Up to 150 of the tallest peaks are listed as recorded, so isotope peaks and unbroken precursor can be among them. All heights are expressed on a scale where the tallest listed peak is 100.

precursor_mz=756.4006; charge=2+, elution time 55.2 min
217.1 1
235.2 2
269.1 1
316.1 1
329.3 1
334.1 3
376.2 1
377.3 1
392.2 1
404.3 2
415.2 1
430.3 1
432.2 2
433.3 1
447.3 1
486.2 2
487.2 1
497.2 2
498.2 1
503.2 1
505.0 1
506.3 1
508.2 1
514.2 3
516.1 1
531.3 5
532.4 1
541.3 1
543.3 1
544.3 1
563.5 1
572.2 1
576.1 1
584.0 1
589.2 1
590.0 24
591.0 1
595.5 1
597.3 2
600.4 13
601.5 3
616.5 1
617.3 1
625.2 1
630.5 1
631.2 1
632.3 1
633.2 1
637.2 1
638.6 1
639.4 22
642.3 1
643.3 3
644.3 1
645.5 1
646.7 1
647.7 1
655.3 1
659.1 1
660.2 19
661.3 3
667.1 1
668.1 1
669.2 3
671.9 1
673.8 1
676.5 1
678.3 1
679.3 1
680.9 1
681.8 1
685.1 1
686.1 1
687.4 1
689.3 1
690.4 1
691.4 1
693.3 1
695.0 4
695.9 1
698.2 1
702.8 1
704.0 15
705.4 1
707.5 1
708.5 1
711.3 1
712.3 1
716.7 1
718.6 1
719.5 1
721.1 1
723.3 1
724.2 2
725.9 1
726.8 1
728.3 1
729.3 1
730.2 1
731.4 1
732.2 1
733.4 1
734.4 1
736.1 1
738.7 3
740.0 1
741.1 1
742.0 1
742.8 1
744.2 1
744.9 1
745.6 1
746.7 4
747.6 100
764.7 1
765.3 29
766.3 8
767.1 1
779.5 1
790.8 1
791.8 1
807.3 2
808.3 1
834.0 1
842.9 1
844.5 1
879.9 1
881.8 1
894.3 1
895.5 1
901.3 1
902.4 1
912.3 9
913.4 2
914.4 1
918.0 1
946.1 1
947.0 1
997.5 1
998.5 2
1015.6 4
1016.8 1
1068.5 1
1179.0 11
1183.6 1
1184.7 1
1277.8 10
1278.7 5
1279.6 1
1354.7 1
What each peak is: 334.1: y3; 765.3: y7; 912.3: y8; 600.4: b4; 1015.6: b8; 1277.8: b10; 601.5: b4+i; 766.3: y7+i; 913.4: y8+i; 1016.8: b8+i; 1278.7: b10+i
Sequences that fit:
1) [TMT6plex]-VTGLFPGNYVES (confident, 99%)
Mods: a TMT 6/10/11-plex tag on the N-terminus; Molecular formula: C67[13C]4H107N14[15N]O21; Theoretical neutral mass: 1510.7870 Da; Precursor mass error: -0.3 ppm; Cleavages seen: 5 of 11; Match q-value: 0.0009; Observed mass: 1510.787 Da; Termini: one end was not made by the enzyme; Residues whose order the peaks leave open: V1-L4, P6-N8, E11-S12

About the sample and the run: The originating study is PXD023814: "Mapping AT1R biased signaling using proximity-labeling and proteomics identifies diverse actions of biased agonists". The sample material stems from Homo sapiens. Sample conditions: material: cells (streptavidin-enriched proximity-labeled proteins); genotype: doxycycline-inducible AT1R-APEX overexpression; extract: biotin-streptavidin enrichment; method: TMT multiplexed labeling, Orbitrap. Peptides were generated by digestion with trypsin. Fragmentation | CID. MS2 resolution: low (0.5 m/z tolerance).